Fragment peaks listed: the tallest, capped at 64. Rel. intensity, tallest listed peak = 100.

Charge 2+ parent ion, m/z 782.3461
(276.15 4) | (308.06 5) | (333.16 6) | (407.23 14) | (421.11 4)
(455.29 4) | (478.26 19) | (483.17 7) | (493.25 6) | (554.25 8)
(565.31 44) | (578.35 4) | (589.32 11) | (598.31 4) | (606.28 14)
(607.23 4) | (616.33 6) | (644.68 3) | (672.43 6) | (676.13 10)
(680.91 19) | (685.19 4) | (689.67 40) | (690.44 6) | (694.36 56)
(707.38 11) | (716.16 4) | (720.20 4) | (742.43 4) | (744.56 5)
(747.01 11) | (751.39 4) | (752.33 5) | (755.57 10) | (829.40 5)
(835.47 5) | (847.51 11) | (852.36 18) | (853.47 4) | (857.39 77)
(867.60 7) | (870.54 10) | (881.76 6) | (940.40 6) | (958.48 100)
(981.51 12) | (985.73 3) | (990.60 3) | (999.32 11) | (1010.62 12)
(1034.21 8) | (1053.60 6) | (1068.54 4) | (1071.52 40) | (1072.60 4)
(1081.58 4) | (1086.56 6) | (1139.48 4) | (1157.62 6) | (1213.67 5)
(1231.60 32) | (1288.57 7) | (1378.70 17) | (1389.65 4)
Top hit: GQFC(cam)LTYESAMTR
Confidence: very high
Formula: C66H102N18O22S2 | Monoisotopic mass: 1562.6857 Da | Intensity explained: 78% | Backbone bonds with an ion: 11 of 12 | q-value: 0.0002 | Order taken from the database: G1-Q2
Assignments: y2 276.15; b3 333.16; y3 407.23; y4 478.26; b4 493.25; y5 565.31; a5 578.35; b5-NH3 589.32; b5 606.28; b5 iso1 607.23; y10++ 616.33; y11-H2O++ 680.91; y11++ 689.67; y6 694.36; b6 707.38; b7-H2O 852.36; y7 857.39; b7 870.54; y8-H2O 940.40; y8 958.48; b8-H2O 981.51; b8 999.32; y9-H2O 1053.60; b9-H2O 1068.54; y9 1071.52; y9 iso1 1072.60; b9 1086.56; b10-H2O 1139.48; b10 1157.62; y10-H2O 1213.67; y10 1231.60; b11 1288.57; y11 1378.70; b12 1389.65

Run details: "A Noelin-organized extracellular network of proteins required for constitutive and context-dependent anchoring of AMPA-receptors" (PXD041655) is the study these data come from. Species in the dataset: Mus musculus and Rattus norvegicus. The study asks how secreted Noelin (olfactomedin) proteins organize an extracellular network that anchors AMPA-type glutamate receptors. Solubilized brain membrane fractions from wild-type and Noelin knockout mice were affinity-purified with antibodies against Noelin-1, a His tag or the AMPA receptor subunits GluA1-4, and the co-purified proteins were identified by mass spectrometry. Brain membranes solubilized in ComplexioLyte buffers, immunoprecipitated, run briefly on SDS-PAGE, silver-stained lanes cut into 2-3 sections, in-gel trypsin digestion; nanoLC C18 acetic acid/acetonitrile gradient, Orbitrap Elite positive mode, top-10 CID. Sample conditions: method: Orbitrap Elite, nanoLC-MS/MS, CID top-10, positive; genotype: wild type; treatment: affinity purification with anti-GluA1-4 antibody mix. Proteins were cut into peptides with trypsin. Fragmentation | CID. Fragment masses are of low resolution, good to about 0.5 m/z.